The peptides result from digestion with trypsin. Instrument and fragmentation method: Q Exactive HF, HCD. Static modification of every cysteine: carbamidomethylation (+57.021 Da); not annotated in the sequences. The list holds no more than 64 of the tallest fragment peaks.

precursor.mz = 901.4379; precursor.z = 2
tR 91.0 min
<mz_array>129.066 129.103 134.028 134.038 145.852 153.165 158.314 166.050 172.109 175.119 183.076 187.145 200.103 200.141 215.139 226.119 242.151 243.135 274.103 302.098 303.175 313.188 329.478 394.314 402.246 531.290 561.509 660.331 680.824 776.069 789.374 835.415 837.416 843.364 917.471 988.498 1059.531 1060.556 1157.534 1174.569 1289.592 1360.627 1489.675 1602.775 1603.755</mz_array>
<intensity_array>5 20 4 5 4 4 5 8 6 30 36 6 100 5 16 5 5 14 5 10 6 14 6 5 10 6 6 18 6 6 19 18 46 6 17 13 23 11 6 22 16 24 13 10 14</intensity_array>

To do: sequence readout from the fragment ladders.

With a charge of 2+, the precursor at m/z 901.4379 amounts to 1800.861 Da as a neutral molecule.

With water plus a proton (19.018) as the starting point, the y ladder from the C-terminus reads:
y1 175.119: +156.101 = R
y2 303.175: +128.056 = Q
y3 402.246: +99.071 = V
y4 531.290: +129.044 = E
y5 660.331: +129.041 = E
y6 789.374: +129.043 = E
y7 917.471: +128.097 = K
y8 988.498: +71.027 = A
y9 1059.531: +71.033 = A
y10 1174.569: +115.038 = D
y11 1289.592: +115.023 = D
y12 1360.627: +71.035 = A
y13 1489.675: +129.048 = E
y14 1602.775: +113.100 = L/I
Interval from the last y ion to the full peptide (MH+): 199.09 = possibly A + Q

The b ions, taken from the N-terminus, build up from a proton (1.007):
b2 200.103: +199.096 = possibly A + Q
b3 313.188: +113.085 = L/I

From these steps alone: [199.096 Da]LEADDAAKEEEVQR. Mass does not tell L from I, so L stands for either.

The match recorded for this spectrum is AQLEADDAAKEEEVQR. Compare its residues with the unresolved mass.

199.096: AQ, 199.096 by calculation
The peptide's calculated mass is 1800.849 Da.

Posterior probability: 0.99
Peak identities: b2 = 200.103, b2-NH3 = 183.076, y1 = 175.119, y12 = 1360.627, y9 = 1059.531, y10 = 1174.569, y6 = 789.374, y5 = 660.331, y7 = 917.471, y11 = 1289.592, int LE-CO = 215.139, b3 = 313.188, int LE = 243.135, y13 = 1489.675, y8 = 988.498, y3 = 402.246, y14 = 1602.775, int ADD = 302.098, y12²⁺ = 680.824, a2 = 172.109, y4 = 531.290, y10-NH3 = 1157.534, y2 = 303.175, int AK = 200.141, int QL = 242.151